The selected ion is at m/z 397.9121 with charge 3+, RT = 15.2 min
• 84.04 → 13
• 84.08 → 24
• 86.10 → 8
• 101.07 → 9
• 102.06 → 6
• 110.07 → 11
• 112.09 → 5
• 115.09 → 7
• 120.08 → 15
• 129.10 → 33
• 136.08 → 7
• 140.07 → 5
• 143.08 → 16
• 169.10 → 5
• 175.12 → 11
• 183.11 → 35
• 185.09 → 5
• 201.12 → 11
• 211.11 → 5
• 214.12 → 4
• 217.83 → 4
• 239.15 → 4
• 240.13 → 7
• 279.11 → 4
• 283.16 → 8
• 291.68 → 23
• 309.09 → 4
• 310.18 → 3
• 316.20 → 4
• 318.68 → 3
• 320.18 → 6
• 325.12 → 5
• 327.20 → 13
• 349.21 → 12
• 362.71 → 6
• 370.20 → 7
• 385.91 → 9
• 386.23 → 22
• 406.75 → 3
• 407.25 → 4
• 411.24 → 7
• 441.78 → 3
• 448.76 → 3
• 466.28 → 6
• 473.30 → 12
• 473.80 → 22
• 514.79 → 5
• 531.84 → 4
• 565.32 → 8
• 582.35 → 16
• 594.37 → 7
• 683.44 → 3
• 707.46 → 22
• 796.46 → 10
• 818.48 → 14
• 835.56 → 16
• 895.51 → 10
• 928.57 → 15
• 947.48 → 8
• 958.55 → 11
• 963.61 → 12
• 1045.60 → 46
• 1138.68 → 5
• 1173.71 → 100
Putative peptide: EVQKLKRYK
Reliability: high
Calculated mass: 1190.7135 Da
Precursor mass error: +0.8 ppm
Matched intensity: 36%
Protein: Ubiquitin carboxyl-terminal hydrolase isozyme L5 (UCHL5, Q9Y5K5)
Residues: 274-282
Protein's organism: Homo sapiens
Ion assignments: 84.04 -> Imm-E-18, 84.08 -> Imm-K-17, 86.10 -> Imm-L/I, 101.07 -> Imm-Q, 102.06 -> a(1), 112.09 -> Imm-R-17, 129.10 -> y(1)-18, 136.08 -> Imm-Y, 201.12 -> a(2), 211.11 -> b(2)-18, 310.18 -> y(2), 441.78 -> b(7)^2+, 466.28 -> y(3), 473.80 -> y(7)-17^2+, 514.79 -> b(8)-17^2+, 531.84 -> y(8)^2+, 594.37 -> y(4), 707.46 -> y(5), 835.56 -> y(6), 963.61 -> y(7), 1045.60 -> b(8)

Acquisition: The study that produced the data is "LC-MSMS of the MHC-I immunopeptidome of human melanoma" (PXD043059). The origin of the sample is Homo sapiens. Sample conditions: extract: MHC class I immunoprecipitated peptides. These are peptides measured without any protease digest. Instrument of acquisition: orbitrap.